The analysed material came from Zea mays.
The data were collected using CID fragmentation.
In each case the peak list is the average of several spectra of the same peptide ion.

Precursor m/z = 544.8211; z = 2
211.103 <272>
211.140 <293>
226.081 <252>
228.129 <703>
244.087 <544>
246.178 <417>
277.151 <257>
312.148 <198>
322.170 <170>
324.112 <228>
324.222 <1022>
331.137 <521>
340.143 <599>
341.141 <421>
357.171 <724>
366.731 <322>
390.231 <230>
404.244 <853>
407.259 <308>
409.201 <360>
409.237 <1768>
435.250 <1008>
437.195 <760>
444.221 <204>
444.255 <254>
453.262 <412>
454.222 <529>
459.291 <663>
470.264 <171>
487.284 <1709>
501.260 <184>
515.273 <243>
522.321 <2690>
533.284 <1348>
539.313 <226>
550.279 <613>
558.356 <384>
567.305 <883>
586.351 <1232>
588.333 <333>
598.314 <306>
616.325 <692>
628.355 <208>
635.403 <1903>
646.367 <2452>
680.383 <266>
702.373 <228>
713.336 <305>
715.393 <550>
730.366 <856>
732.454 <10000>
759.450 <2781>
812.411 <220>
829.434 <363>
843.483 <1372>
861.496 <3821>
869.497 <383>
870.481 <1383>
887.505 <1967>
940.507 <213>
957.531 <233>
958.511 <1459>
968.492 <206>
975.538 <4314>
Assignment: INEPILYVK
Certainty: secure
Modifications: none; Theoretical neutral mass: 1087.6277 Da; Intensity explained: 66%; Bonds covered: 7 of 8
Annotated peaks:
- b2-NH3, 211.103
- internal-PI, 211.140
- internal-NE-H2O, 226.081
- b2, 228.129
- internal-NE, 244.087
- y2, 246.178
- internal-LY, 277.151
- internal-PIL, 324.222
- b3-NH3, 340.143
- internal-NEP, 341.141
- b3, 357.171
- y6++, 366.731
- internal-ILY, 390.231
- y3, 409.237
- b4-NH3, 437.195
- internal-EPIL, 453.262
- b4, 454.222
- internal-PILY, 487.284
- y4, 522.321
- a5, 539.313
- b5-NH3, 550.279
- b5, 567.305
- internal-PILYV, 586.351
- y5, 635.403
- b6, 680.383
- y6, 732.454
- y7-H2O, 843.483
- y7, 861.496
- y8-H2O, 957.531
- y8-NH3, 958.511
- y8, 975.538